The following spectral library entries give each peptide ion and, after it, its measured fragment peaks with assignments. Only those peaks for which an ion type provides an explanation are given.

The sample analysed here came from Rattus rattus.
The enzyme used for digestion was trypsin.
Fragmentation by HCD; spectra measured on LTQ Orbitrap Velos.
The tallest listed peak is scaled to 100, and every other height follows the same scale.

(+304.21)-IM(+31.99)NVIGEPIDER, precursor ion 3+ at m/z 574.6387
• 102.055; 6% = immonium E
• 171.112; 4% = internal IG
• 175.119; 25% = y1
• 183.149; 11% = internal PI-CO
• 187.071; 4% = internal GE
• 211.144; 3% = internal PI
• 287.134; 3% = y2-NH3
• 304.161; 92% = y2
• 305.208; 6% = whole tag
• 315.166; 11% = y5²⁺
• 326.170; 9% = internal PID
• 390.297; 5% = a1
• 402.161; 4% = y3-NH3
• 418.292; 23% = b1
• 419.187; 10% = y3
• 455.213; 3% = internal EPID
• 532.271; 6% = y4
• 581.322; 15% = b2
• 612.298; 7% = y5-NH3
• 629.324; 75% = y5
• 695.365; 43% = b3
• 758.365; 9% = y6
• 766.439; 8% = a4
• 794.434; 13% = b4
• 798.367; 3% = y7-NH3
• 815.387; 100% = y7
• 907.518; 8% = b5
• 928.471; 61% = y8
• 1093.583; 8% = b7
Match probability: 90%